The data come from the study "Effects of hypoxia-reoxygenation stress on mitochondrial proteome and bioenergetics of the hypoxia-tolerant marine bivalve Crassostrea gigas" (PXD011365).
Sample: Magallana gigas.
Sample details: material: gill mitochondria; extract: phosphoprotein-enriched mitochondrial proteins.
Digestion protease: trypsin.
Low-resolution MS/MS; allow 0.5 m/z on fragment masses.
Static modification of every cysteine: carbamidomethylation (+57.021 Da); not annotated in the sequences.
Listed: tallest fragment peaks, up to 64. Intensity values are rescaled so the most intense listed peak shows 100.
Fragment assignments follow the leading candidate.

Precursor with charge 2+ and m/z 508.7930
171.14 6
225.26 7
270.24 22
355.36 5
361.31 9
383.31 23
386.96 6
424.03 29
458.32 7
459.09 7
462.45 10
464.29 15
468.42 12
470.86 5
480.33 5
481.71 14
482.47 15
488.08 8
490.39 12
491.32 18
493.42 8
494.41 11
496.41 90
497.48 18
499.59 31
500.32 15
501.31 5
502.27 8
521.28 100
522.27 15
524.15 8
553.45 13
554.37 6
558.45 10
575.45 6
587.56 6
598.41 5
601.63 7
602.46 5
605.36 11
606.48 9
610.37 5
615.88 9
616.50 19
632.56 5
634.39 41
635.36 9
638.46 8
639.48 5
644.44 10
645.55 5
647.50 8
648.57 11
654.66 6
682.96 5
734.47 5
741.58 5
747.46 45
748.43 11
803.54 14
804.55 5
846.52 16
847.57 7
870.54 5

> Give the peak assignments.
521.28 [y5], 496.41 [b5], 747.46 [y7], 634.39 [y6], 499.59 [p-H2O 2+], 424.03 [y8 2+], 383.31 [b4], 270.24 [b3], 497.48 [b5 M+1], 846.52 [y8], 522.27 [y5 M+1], 464.29 [y4], 553.45 [b6], 468.42 [a5], 748.43 [y7 M+1], 635.36 [y6 M+1], 847.57 [y8 M+1], 171.14 [b2], 554.37 [b6 M+1], 741.58 [b8], 480.33 [y9 2+], 355.36 [a4], 870.54 [b9], 610.37 [b7]

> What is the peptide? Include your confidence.
GLVLLGGMEK
Match confidence: very strong, 99%

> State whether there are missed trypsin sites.
None present.

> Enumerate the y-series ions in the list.
y4, y5, y6, y7, y8 and y9.

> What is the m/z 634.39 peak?
The peak at m/z 634.39 comes from y6, that is, the last 6 residues (LGGMEK), charge 1+.

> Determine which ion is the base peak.
That peak, m/z 521.28, is y5: the last 5 residues (GGMEK), charge 1+.